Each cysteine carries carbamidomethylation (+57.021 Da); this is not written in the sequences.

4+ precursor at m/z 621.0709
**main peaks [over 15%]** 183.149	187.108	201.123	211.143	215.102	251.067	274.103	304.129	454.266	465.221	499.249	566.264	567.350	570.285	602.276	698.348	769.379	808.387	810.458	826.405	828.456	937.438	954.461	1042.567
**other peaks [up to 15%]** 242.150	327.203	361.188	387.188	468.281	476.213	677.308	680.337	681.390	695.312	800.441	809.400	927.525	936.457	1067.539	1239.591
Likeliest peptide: VGSPLIGGFVDVTGDLQGAQAHTEL, 0.75
Observed mass: 2480.254 Da
What each peak is: 826.405 is y8 | 274.103 is internal TGD | 454.266 is b5 | 937.438 is y9-NH3 | 828.456 is b9 | 499.249 is y4 | 201.123 is internal VT | 183.149 is internal PL-CO | 187.108 is internal VD-CO | 215.102 is internal VD | 567.350 is b6 | 808.387 is y8-H2O | 698.348 is y6 | 570.285 is y5 | 211.143 is internal PL | 769.379 is y7 | 810.458 is b9-H2O | 954.461 is y9 | 681.390 is b8 | 1239.591 is y12 | 242.150 is internal LQ | 936.457 is y9-H2O | 1067.539 is y10 | 361.188 is internal GGFV | 387.188 is internal TGDL | 680.337 is y6-H2O | 927.525 is b10

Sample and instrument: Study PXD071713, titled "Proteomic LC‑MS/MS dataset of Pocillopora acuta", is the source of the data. In terms of species, the sample is from Pocillopora acuta. The sample: material: whole larvae (pool of 10); time: planula larva. The peptides come from proteins digested with trypsin. Run on Q Exactive HF, fragmented with HCD.